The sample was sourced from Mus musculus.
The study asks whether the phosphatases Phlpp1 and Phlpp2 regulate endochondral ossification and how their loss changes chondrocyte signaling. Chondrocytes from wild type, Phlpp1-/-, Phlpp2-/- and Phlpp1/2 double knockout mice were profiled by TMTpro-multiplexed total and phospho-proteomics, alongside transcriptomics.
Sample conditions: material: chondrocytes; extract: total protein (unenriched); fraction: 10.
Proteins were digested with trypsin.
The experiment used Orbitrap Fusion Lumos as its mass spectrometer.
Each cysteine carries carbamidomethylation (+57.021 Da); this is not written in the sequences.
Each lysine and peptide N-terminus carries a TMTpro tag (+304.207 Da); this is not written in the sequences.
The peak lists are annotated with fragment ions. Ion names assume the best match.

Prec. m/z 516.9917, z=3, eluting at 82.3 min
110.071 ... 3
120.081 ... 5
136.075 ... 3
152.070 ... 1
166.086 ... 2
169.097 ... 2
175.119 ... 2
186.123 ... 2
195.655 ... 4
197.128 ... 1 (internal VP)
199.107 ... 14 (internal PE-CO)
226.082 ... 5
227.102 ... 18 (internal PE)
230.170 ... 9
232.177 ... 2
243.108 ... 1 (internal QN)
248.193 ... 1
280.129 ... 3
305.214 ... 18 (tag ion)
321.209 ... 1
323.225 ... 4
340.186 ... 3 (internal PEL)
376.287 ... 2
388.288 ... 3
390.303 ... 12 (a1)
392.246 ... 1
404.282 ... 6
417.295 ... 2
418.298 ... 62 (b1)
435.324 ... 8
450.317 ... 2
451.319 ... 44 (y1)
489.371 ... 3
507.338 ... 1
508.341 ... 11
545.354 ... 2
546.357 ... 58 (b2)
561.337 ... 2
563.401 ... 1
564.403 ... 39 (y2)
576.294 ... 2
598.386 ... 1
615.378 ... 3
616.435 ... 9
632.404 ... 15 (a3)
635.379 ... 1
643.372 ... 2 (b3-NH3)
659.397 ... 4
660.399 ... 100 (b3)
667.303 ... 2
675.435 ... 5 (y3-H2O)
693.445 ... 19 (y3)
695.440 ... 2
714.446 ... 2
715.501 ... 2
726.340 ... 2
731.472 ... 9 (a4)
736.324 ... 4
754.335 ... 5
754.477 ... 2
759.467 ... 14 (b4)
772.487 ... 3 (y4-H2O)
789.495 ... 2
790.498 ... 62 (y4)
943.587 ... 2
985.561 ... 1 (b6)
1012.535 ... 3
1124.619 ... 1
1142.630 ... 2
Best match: LQNVPELK (confident, 99%)
Chemical formula: C58[13C]14H123N13[15N]4O19 | Mass error: +0.0 ppm | Matched intensity: 78% | Bond coverage: 7 of 7 | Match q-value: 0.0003 | Source protein: TBC1 domain family member 17 (Tbc1d17, Q8BYH7) | Protein positions: 296-303 | Precursor neutral mass: 1547.953 Da